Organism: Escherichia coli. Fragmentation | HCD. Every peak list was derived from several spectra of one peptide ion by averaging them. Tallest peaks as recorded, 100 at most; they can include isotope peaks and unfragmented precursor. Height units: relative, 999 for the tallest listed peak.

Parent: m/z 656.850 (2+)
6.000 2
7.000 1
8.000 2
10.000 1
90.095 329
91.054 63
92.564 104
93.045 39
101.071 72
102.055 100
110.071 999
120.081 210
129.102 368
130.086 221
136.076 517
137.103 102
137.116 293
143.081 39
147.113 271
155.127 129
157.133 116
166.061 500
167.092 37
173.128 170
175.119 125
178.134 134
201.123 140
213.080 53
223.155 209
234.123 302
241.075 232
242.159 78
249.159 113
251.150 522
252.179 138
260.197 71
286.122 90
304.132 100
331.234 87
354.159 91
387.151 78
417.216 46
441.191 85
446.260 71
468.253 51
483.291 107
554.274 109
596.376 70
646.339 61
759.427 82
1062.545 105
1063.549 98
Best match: IHCSILAEDAIK, 99%
Elemental formula: C57H97N15O18S; Backbone bonds with an ion: 9 of 11; Source protein: Iron-sulfur cluster assembly scaffold protein IscU (iscU, P0ACD4); Residues whose order the peaks leave open: I1-H2, A7-E8
Identified fragments: 147.113 [y1+] | 260.197 [y2+] | 331.234 [y3+] | 446.260 [y4+] | 646.339 [y6+] | 759.427 [y7+] | 1062.545 [y10+] | 251.150 [b2+] | 354.159 [b3+] | 441.191 [b4+] | 554.274 [b5+] | 129.102 [y1-H2O+] | 130.086 [y1-NH3+] | 223.155 [a2+] | 286.122 [int. CSI-H2O] | 304.132 [int. CSI] | 387.151 [int. AEDA] | 417.216 [int. CSIL] | 102.055 [imm E] | 110.071 [imm H] | 1063.549 [y10+ M+1]